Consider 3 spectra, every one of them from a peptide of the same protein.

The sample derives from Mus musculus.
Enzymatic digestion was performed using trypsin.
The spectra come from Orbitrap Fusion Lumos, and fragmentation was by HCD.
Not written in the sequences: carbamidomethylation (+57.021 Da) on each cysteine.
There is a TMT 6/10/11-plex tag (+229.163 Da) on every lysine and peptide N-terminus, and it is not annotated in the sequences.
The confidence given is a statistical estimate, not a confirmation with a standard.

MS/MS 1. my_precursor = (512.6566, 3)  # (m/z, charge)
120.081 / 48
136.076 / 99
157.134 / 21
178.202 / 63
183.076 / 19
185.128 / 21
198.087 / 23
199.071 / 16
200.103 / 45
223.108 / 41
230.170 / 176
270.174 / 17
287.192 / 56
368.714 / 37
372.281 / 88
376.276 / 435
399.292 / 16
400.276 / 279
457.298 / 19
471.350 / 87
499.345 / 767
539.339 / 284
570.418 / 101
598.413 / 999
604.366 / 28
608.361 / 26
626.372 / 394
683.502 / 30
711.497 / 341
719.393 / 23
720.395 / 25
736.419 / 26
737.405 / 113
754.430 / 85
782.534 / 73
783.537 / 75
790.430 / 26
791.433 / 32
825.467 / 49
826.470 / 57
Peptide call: GIVVLAQSYK
Confidence in the match: confident, 99%
Alternative assignments: none in contention
Explained peaks:
m/z 376.276: y1
m/z 539.339: y2
m/z 270.174: y2^2+
m/z 626.372: y3
m/z 754.430: y4
m/z 825.467: y5
m/z 287.192: b1
m/z 400.276: b2
m/z 499.345: b3
m/z 598.413: b4
m/z 711.497: b5
m/z 782.534: b6
m/z 608.361: y3-H2O
m/z 736.419: y4-H2O
m/z 737.405: y4-NH3
m/z 368.714: y4-H2O^2+
m/z 372.281: a2
m/z 471.350: a3
m/z 570.418: a4
m/z 683.502: a5
m/z 157.134: int(LA-CO)
m/z 185.128: int(LA)
m/z 200.103: int(AQ)
m/z 136.076: immonium Y
m/z 230.170: cleaved tag

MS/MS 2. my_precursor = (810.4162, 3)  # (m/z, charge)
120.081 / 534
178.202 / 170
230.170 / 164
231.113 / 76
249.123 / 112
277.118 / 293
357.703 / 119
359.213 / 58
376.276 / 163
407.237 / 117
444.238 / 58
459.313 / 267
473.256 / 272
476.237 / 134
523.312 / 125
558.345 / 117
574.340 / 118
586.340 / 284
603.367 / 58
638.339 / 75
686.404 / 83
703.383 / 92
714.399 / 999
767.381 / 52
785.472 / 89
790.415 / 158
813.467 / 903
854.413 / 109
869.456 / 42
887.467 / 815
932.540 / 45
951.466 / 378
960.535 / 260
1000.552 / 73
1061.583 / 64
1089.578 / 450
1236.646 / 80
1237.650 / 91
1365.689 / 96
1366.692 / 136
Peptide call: ENIQVFEFELPSEDM(+15.99)K
Confidence in the match: confident, 99%
Alternative assignments: none in contention
Explained peaks:
m/z 376.276: y1
m/z 523.312: y2
m/z 638.339: y3
m/z 767.381: y4
m/z 854.413: y5
m/z 951.466: y6
m/z 476.237: y6^2+
m/z 359.213: b1
m/z 473.256: b2
m/z 586.340: b3
m/z 714.399: b4
m/z 813.467: b5
m/z 960.535: b6
m/z 1089.578: b7
m/z 1236.646: b8
m/z 1365.689: b9
m/z 459.313: y2-CH4SO
m/z 574.340: y3-CH4SO
m/z 703.383: y4-CH4SO
m/z 790.415: y5-CH4SO
m/z 887.467: y6-CH4SO
m/z 444.238: y6-CH4SO^2+
m/z 1000.552: y7-CH4SO
m/z 558.345: a3
m/z 686.404: a4
m/z 785.472: a5
m/z 932.540: a6
m/z 1061.583: a7
m/z 249.123: int(FE-CO)
m/z 277.118: int(FE)
m/z 120.081: immonium F
m/z 230.170: cleaved tag
m/z 1237.650: b8 isotope
m/z 1366.692: b9 isotope

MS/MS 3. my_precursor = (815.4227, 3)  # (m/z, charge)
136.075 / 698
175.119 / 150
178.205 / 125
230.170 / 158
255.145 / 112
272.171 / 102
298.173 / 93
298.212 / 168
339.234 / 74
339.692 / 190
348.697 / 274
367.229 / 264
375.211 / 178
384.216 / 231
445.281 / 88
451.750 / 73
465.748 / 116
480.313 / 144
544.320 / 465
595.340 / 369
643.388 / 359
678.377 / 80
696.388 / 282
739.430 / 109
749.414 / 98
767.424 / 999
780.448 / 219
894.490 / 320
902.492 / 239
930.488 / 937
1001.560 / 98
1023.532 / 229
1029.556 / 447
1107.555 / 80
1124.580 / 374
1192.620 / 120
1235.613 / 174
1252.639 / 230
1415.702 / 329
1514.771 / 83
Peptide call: HIDTAYVYQTENHVGQAIR
Confidence in the match: confident, 99%
Alternative assignments: none in contention
Explained peaks:
m/z 175.119: y1
m/z 544.320: y5
m/z 643.388: y6
m/z 780.448: y7
m/z 894.490: y8
m/z 1023.532: y9
m/z 1124.580: y10
m/z 1252.639: y11
m/z 1415.702: y12
m/z 1514.771: y13
m/z 367.229: b1
m/z 480.313: b2
m/z 595.340: b3
m/z 298.173: b3^2+
m/z 696.388: b4
m/z 348.697: b4^2+
m/z 767.424: b5
m/z 384.216: b5^2+
m/z 930.488: b6
m/z 465.748: b6^2+
m/z 1029.556: b7
m/z 1192.620: b8
m/z 1107.555: y10-NH3
m/z 1235.613: y11-NH3
m/z 678.377: b4-H2O
m/z 339.692: b4-H2O^2+
m/z 749.414: b5-H2O
m/z 375.211: b5-H2O^2+
m/z 339.234: a1
m/z 739.430: a5
m/z 902.492: a6
m/z 1001.560: a7
m/z 136.075: immonium Y
m/z 230.170: cleaved tag

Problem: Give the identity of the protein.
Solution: Aldo-keto reductase family 1, member C19 (Akr1c19, G3X9Y6).

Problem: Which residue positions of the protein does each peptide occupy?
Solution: HIDTAYVYQTENHVGQAIR (48-66), GIVVLAQSYK (264-273), ENIQVFEFELPSEDMK (279-294).

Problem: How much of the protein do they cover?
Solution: 45 out of 323 residues (14%).